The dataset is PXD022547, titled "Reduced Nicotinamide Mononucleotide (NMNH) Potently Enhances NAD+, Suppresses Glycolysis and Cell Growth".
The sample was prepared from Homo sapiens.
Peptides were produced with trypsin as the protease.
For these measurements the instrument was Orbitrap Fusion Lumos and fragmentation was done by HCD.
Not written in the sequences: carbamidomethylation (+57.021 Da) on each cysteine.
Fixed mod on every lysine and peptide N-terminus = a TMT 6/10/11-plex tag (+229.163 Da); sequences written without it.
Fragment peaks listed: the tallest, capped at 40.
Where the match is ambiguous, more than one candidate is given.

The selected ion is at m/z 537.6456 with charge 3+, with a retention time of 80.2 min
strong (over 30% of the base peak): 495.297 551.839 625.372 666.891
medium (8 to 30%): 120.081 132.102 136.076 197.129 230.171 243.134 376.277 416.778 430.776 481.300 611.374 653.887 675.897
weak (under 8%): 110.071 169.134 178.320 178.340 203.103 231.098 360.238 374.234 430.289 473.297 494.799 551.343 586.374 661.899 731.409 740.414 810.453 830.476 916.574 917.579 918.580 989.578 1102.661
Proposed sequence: KCLELFTEL, 99%
Monoisotopic mass: 1609.9155 Da; Precursor mass error: -0.3 ppm; Share of listed intensity explained: 71%; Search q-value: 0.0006; From protein: Heat shock protein HSP 90-alpha (HSP90AA1, P07900); Residues: 419-427; Species: Homo sapiens; Precursor neutral mass: 1609.915 Da; Peptide ends: one end was not made by the enzyme
Fragment assignments: imm F (120.081), y1 (132.102), internal TE-CO (203.103), intact tag (230.171), internal TE (231.098), y2-H2O (243.134), b2++ (374.234), b3++ (430.776), b4++ (495.297), b5++ (551.839), b6++ (625.372), b7-H2O++ (666.891), b7++ (675.897), b8-H2O++ (731.409), b8++ (740.414), b4 (989.578), b5 (1102.661)